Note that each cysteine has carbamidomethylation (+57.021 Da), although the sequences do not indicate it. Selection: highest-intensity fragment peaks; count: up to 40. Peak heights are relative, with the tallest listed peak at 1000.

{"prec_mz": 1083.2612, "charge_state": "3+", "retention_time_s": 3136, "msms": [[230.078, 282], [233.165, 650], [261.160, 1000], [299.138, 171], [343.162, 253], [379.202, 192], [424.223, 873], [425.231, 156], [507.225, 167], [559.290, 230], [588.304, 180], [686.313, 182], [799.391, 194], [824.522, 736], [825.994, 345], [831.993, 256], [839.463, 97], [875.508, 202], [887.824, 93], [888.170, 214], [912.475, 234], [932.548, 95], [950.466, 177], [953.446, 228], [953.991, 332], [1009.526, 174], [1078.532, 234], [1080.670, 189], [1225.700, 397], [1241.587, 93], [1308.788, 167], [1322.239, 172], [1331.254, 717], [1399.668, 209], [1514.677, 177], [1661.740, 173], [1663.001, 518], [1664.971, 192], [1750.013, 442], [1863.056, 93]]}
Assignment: FIYYPNPTFELLSPTGVLDQKPGSPIILK - 0.90
Monoisotopic mass: 3246.7580 Da
Error: +1.1 ppm
Explained intensity: 56%
Cleavages seen: 9 of 28
Protein: Plexin-A2 (PLXNA2, O75051)
Protein positions: 1137-1165
Organism: Homo sapiens
Stretches of unproven order: F1-I2, P5-N6, P7-L12, P14-V17, L18-D19, Q20-K21, P22-K29
Peak labels: 233.17 [a2] | 261.16 [b2] | 343.16 [internal-SPTG] | 424.22 [b3] | 588.30 [internal-PTFEL] | 686.31 [internal-PNPTFE] | 824.52 [y8] | 831.99 [y16 2+] | 875.51 [y17 2+] | 1080.67 [y10] | 1225.70 [y23 2+] | 1308.79 [y12] | 1322.24 [y25-H2O 2+] | 1331.25 [y25 2+] | 1750.01 [y17]

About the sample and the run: Biological source: Homo sapiens. Sample details: run type: fraction series; strain: MHCC97H; material: cells; health: hepatocellular carcinoma; method: Q Exactive, data-dependent LC-MS/MS; fraction: fraction 20. Tandem mass spectra were obtained by HCD.